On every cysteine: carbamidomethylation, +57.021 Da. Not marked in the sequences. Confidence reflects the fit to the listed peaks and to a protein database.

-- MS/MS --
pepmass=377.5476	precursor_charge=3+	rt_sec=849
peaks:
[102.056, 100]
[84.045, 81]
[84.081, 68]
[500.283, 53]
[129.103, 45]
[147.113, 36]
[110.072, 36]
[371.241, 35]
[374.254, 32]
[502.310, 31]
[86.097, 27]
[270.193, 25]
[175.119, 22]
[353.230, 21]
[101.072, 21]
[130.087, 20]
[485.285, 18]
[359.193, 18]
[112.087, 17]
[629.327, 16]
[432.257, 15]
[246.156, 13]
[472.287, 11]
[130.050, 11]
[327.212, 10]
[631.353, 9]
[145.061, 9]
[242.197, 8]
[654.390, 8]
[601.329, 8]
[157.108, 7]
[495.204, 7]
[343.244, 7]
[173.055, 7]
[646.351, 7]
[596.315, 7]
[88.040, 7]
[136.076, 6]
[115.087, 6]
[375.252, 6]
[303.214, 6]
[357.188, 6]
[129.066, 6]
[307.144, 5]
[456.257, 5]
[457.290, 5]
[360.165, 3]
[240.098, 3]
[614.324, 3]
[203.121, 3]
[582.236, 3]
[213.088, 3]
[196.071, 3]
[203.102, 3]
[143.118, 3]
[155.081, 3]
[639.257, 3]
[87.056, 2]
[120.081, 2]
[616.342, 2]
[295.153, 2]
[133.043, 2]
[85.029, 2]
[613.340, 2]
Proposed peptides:
1. RLTEEQARK (favoured)
2. RITEEQARK (outside chance)
These differ only by I and L, which have the same mass.
What each peak is for the first candidate: y1 = 147.113 | y2 = 303.214 | y3 = 374.254 | y4 = 502.310 | y5 = 631.353 | b2 = 270.193 | b3 = 371.241 | b4 = 500.283 | b5 = 629.327 | y1-H2O = 129.103 | y1-NH3 = 130.087 | y4-NH3 = 485.285 | y5-H2O = 613.340 | y5-NH3 = 614.324 | b3-H2O = 353.230 | a2 = 242.197 | a3 = 343.244 | a4 = 472.287 | a5 = 601.329 | imm E-H2O = 84.045 | imm K-NH3 = 84.081 | imm L/I = 86.097 | imm Q = 101.072 | imm E = 102.056 | imm R-NH3 = 112.087

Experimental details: The biological source of the sample is Homo sapiens. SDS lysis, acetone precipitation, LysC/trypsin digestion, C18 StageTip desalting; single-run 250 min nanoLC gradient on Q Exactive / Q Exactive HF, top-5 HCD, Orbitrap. Recorded for this sample: material: cell line; strain: OVCAR5. The enzyme used for digestion was trypsin. MS/MS fragmentation: HCD.